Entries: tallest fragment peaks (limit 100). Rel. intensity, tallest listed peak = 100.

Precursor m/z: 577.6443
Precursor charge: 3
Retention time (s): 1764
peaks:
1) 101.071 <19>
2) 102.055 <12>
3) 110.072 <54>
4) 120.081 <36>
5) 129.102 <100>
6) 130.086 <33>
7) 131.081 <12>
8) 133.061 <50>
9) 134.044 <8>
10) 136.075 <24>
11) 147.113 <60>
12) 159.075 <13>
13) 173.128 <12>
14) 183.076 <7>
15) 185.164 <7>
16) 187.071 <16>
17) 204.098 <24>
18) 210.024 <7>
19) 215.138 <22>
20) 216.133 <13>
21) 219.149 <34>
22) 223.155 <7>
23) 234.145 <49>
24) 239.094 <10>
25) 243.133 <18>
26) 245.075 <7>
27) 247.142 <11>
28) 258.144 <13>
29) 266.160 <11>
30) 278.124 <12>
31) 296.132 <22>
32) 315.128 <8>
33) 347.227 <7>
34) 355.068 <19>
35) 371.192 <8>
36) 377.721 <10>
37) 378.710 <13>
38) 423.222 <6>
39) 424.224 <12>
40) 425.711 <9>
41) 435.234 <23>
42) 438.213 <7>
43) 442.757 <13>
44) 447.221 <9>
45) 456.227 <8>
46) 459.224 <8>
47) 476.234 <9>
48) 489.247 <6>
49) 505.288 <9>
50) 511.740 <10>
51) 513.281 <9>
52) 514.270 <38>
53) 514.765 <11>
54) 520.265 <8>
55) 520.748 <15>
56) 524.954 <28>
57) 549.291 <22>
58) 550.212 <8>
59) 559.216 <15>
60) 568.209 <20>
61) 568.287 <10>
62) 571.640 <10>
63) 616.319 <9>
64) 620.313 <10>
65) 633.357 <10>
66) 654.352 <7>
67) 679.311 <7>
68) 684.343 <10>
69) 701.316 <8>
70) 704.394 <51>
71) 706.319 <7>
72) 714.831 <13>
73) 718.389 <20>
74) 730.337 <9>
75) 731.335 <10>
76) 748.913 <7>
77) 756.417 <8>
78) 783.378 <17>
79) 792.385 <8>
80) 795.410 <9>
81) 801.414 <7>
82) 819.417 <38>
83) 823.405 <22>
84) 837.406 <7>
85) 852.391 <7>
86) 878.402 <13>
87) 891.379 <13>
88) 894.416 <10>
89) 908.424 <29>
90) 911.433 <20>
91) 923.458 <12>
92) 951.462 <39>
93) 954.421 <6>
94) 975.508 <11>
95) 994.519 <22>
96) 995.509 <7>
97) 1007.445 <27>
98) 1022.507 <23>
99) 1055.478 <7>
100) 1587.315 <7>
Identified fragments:
y1 147.113
y2 234.145
y3 347.227
y6 633.357
y7 704.394
y8 819.417
y10 975.508
y13^2+ 654.352
y14^2+ 718.389
y15^3+ 524.954
b2 159.075
b3 296.132
b4 424.224
b7 756.417
b7^2+ 378.710
b10^2+ 514.270
y1-H2O 129.102
y1-NH3 130.086
y2-H2O 216.133
y6-NH3 616.319
y8-H2O 801.414
b3-H2O 278.124
b14-NH3^2+ 684.343
a2 131.081
precursor-H2O^3+ 571.640
internal DAQ 315.128
imm(Q) 101.071
imm(H) 110.072
imm(F) 120.081
Plausible peptides:
1. SAHKGFKGVDAQGTLSK 99%
Bond coverage: 10 of 16
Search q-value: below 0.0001
Observed mass: 1729.911 Da

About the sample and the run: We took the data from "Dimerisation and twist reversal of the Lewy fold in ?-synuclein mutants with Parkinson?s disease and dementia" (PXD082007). Organism of origin: Homo sapiens. Conditions of this sample: material: brain; extract: sarkosyl-insoluble fraction; clinical group: Parkinson's disease; method: label-free LC-MS/MS, Q Exactive Plus. The digesting enzyme was trypsin. Peptides were fragmented with HCD.